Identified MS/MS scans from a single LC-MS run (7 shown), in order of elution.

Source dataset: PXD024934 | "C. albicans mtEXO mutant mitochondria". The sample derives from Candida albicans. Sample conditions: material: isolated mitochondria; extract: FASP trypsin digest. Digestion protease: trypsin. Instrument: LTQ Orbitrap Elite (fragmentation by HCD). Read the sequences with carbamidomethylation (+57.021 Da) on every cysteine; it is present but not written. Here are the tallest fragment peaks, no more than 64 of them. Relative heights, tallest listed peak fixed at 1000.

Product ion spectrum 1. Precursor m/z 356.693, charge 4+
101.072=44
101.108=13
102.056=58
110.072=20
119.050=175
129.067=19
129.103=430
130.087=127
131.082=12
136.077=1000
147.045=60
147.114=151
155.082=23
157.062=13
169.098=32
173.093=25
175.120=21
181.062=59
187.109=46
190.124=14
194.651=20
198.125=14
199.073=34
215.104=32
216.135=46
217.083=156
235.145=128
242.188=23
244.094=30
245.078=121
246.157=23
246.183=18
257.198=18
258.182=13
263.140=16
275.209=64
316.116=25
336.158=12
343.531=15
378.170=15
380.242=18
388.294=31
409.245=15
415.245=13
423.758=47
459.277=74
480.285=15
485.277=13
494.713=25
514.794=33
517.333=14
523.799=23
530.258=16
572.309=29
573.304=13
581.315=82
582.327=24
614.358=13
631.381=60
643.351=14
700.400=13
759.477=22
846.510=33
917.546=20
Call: YVDEASKNELKK
Posterior probability: 99%
Next best: -
Peak assignments:
136.077 → imm Y
129.103 → y1-H2O
217.083 → int. DE-CO
147.114 → y1
235.145 → a2
130.087 → y1-NH3
245.078 → int. DE
581.315 → y10++
459.277 → y8++
275.209 → y2
631.381 → y5
102.056 → imm E
423.758 → y7++
187.109 → int. VD-CO
216.135 → int. SK
514.794 → y9-H2O++
846.510 → y7
215.104 → int. VD
388.294 → y3
244.094 → int. NE
572.309 → y10-H2O++
316.116 → int. DEA
242.188 → int. LK
523.799 → y9++
759.477 → y6
917.546 → y8
194.651 → y3++
380.242 → y6++
257.198 → y2-H2O
263.140 → b2
378.170 → b3
517.333 → y4
198.125 → int. SK-H2O
258.182 → y2-NH3
614.358 → y5-NH3
485.277 → int. KNEL
415.245 → y7-NH3++
101.108 → imm K

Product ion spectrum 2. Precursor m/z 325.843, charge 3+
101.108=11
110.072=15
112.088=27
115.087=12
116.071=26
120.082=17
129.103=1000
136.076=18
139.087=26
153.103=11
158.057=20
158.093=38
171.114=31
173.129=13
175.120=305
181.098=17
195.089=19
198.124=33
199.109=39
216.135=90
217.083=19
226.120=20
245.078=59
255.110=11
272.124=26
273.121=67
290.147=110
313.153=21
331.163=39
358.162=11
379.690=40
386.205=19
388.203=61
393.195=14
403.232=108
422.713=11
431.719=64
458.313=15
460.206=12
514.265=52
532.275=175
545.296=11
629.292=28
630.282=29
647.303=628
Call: LSKDEIDR
Posterior probability: 99%
Next best: -
Peak assignments:
647.303 → y5
175.120 → y1
532.275 → y4
290.147 → y2
403.232 → y3
216.135 → int. SK
273.121 → y2-NH3
431.719 → y7++
388.203 → y6++
245.078 → int. DE
514.265 → y4-H2O
379.690 → y6-NH3++
331.163 → int. SKD
158.093 → y1-NH3
198.124 → int. SK-H2O
630.282 → y5-NH3
629.292 → y5-H2O
112.088 → imm R-NH3
313.153 → int. SKD-H2O
386.205 → y3-NH3
217.083 → int. DE-CO
173.129 → a2
460.206 → int. SKDE
422.713 → y7-H2O++
358.162 → int. DEI
101.108 → imm K

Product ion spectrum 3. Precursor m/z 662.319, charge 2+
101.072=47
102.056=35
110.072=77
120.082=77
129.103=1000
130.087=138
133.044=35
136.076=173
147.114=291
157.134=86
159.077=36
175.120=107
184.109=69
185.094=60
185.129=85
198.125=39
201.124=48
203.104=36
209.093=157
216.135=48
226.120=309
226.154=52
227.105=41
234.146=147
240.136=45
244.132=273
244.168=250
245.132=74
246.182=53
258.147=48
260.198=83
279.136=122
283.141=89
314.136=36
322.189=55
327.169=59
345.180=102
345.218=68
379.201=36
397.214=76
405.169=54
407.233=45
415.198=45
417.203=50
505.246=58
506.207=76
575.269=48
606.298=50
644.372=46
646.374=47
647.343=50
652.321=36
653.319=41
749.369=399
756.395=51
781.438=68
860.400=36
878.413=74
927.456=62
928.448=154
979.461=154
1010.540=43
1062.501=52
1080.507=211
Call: DKTTEPFCTPK
Posterior probability: 99%
Next best: -
Peak assignments:
129.103 → y1-H2O
749.369 → y6
226.120 → b2-H2O
147.114 → y1
244.132 → b2
244.168 → y2
1080.507 → y9
979.461 → y8
130.087 → y1-NH3
279.136 → b5-H2O++
345.180 → b3
120.082 → imm F
506.207 → int. PFCT
878.413 → y7
245.132 → int. PF
345.218 → y3
185.094 → int. TT-H2O
327.169 → b3-H2O
505.246 → y4
1062.501 → y9-H2O
216.135 → a2
575.269 → b5
227.105 → b2-NH3
653.319 → parent-H2O++
652.321 → y5
860.400 → y7-H2O
203.104 → int. TT
102.056 → imm E
133.044 → imm C(cam)

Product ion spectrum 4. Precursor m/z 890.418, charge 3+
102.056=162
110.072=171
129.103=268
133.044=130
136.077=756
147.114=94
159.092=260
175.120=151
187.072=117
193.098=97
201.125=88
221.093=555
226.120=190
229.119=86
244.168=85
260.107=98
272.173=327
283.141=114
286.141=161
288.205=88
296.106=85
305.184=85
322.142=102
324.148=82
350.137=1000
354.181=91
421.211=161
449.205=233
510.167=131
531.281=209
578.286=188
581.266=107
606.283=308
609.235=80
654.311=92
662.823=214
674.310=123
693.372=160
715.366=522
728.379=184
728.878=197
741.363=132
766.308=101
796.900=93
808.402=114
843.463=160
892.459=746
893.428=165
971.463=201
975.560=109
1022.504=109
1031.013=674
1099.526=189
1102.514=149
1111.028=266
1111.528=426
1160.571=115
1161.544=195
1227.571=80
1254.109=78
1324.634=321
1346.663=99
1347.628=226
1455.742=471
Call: YGEVCPANWHPGDETIKPSPEASK
Posterior probability: 90%
Next best: -
Peak assignments:
350.137 → b3
136.077 → imm Y
1031.013 → y19++
221.093 → b2
715.366 → y7
1455.742 → y14
1111.528 → y20++ isotope
606.283 → int. PANWH
129.103 → y1-H2O
1111.028 → y20++
159.092 → imm W
449.205 → b4
531.281 → y5
728.878 → y14++ isotope
728.379 → y14++
110.072 → imm H
102.056 → imm E
286.141 → int. GEV
421.211 → a4
843.463 → y8
1102.514 → y20-NH3++
133.044 → imm C(cam)
187.072 → int. GE
1160.571 → y21++
283.141 → int. PAN
1022.504 → y19-NH3++
322.142 → a3
260.107 → int. VC
193.098 → a2
147.114 → y1
796.900 → y15++
201.125 → int. EV-CO
229.119 → int. EV
305.184 → y3
324.148 → int. WH
609.235 → b5

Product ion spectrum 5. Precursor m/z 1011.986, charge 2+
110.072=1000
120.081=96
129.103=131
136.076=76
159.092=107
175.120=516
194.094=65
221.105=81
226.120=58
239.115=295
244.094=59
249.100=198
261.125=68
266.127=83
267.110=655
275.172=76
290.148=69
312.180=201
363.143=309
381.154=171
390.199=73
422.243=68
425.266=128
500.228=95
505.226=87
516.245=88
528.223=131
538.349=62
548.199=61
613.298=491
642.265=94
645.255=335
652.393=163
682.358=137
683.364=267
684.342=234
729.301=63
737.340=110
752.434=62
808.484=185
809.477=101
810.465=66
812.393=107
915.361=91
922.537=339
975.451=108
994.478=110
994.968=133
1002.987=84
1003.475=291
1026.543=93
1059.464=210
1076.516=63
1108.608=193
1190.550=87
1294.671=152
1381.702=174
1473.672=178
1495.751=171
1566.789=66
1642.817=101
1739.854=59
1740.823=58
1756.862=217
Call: HENFNSGEWNGVNLLHR
Posterior probability: 99%
Next best: -
Peak assignments:
110.072 → imm H
267.110 → b2
175.120 → y1
363.143 → b3-H2O
239.115 → a2
1003.475 → parent-NH3++
1756.862 → y15
312.180 → y2
249.100 → b2-H2O
1108.608 → y9
808.484 → y7
1381.702 → y12
381.154 → b3
1495.751 → y13
652.393 → y5
1294.671 → y11
528.223 → b4
425.266 → y3
159.092 → imm W
1642.817 → y14
120.081 → imm F
500.228 → a4
642.265 → b5
915.361 → b8
1002.987 → parent-H2O++
729.301 → b6
538.349 → y4
244.094 → int. EN

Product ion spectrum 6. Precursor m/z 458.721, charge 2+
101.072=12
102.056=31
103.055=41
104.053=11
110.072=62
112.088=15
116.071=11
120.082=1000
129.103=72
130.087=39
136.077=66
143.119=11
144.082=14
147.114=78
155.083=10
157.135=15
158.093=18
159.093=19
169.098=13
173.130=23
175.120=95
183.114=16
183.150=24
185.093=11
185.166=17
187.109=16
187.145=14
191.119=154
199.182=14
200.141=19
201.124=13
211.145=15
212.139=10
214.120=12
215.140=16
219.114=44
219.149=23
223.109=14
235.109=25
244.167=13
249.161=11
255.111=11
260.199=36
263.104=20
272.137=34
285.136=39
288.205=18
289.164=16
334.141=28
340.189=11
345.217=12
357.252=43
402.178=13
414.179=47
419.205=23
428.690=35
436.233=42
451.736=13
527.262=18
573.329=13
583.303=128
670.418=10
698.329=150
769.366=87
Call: FADFFNR
Posterior probability: 99%
Next best: -
Peak assignments:
120.082 → imm F
191.119 → a2
698.329 → y5
583.303 → y4
175.120 → y1
769.366 → y6
219.114 → b2
436.233 → y3
272.137 → y2-NH3
334.141 → b3
235.109 → int. DF-CO
419.205 → y3-NH3
263.104 → int. DF
158.093 → y1-NH3
289.164 → y2
112.088 → imm R-NH3

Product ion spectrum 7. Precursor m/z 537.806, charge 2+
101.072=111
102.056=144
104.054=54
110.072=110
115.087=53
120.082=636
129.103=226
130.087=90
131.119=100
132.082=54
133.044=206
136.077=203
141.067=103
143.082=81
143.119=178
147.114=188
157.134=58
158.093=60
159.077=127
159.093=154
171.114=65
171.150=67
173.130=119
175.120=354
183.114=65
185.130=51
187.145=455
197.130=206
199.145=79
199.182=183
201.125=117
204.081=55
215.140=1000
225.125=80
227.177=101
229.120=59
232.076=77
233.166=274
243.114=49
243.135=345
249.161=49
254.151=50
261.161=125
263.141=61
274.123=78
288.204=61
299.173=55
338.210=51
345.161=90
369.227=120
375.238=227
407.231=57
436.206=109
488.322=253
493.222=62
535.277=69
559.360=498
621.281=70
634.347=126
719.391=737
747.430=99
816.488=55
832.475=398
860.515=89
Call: ELLCALSLR
Posterior probability: 99%
Next best: -
Peak assignments:
215.140 → a2
719.391 → y6
559.360 → y5
832.475 → y7
175.120 → y1
243.135 → b2
488.322 → y4
375.238 → y3
133.044 → imm C(cam)
199.182 → int. LL-CO
102.056 → a1
173.130 → int. LS-CO
201.125 → int. LS
227.177 → int. LL
345.161 → int. LCA
225.125 → b2-H2O
274.123 → int. LC
232.076 → int. CA
183.114 → int. LS-H2O
288.204 → y2
158.093 → y1-NH3
157.134 → int. AL-CO
204.081 → int. CA-CO
338.210 → b3-H2O
185.130 → int. AL
Another precursor seems to contribute: TLLIVVSSDK, 2+, precursor 537.83. Ions: y1 147.114, y4 436.206, y5 535.277, y6 634.347, y7 747.430, y8 860.515